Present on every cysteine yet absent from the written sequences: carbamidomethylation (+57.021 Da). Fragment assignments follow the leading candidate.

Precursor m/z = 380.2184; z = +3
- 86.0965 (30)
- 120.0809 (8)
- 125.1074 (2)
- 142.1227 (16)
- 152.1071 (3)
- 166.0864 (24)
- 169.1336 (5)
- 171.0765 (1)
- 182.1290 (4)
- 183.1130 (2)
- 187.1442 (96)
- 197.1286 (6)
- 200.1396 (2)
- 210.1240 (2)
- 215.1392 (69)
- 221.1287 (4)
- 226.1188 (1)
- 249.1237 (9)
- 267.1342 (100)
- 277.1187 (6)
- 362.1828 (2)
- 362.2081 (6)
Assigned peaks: none made
Sequences that fit: unidentified

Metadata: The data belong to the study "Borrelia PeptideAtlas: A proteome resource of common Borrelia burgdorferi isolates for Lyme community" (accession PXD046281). Species of origin: Borreliella burgdorferi. Conditions of this sample: run type: fraction series; strain: B31-5A4; extract: total proteome, high pH reversed-phase fractionation; fraction: fraction 9.